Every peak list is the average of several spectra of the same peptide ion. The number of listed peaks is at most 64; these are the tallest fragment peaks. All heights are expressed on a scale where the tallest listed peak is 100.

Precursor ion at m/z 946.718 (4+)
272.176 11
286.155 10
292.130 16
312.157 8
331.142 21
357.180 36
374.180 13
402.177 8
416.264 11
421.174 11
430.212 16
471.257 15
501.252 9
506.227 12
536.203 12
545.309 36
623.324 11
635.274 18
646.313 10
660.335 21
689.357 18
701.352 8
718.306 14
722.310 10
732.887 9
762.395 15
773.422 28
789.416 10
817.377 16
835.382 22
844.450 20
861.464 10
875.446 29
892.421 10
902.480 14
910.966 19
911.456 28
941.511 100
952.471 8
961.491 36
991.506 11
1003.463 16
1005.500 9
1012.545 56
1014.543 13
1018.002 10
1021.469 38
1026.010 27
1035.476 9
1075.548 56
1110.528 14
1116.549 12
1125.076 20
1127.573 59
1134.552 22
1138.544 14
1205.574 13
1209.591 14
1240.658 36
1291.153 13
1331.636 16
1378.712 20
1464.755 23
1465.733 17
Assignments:
* 416.264 = y3
* 545.309 = y4
* 660.335 = y5
* 773.422 = y6
* 844.450 = y7
* 941.511 = y8
* 471.257 = y8++
* 1012.545 = y9
* 1127.573 = y10
* 1240.658 = y11
* 689.357 = y12++
* 1464.755 = y13
* 732.887 = y13++
* 789.416 = y14++
* 875.446 = y16++
* 910.966 = y17++
* 961.491 = y18++
* 1026.010 = y19++
* 1075.548 = y20++
* 1125.076 = y21++
* 506.227 = b4
* 635.274 = b5
* 722.310 = b6
* 835.382 = b7
* 1021.469 = b8
* 1134.552 = b9
* 1205.574 = b10
* 286.155 = y2-NH3
* 952.471 = y18-H2O++
* 1209.591 = y22-NH3++
* 817.377 = b7-H2O
* 1003.463 = b8-H2O
* 1116.549 = b9-H2O
* 1331.636 = b12-H2O
* 292.130 = internal-YQ
* 331.142 = internal-SGW
* 357.180 = internal-AGDI
* 402.177 = internal-ASGW
* 421.174 = internal-YQE
* 430.212 = internal-SGWV
* 536.203 = internal-DYQE
* 911.456 = y17++ 13C
ID: VDYQESLWLASGWVVETAGDISHLDAPALDELQR
Match probability: 99%
Lower-ranked matches: none
Monoisotopic mass: 3782.8428 Da | Share of listed intensity explained: 79% | Protein match: Probable phosphoglycerate mutase GpmB (gpmB, P0A7A2) | Protein positions: 182-215 | Organism: Escherichia coli | Residues the ladder does not order: V1-Q4, S11-W13, G19-D20, L32-R34

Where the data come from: The biological source of the sample is Escherichia coli. Dissociation method: HCD.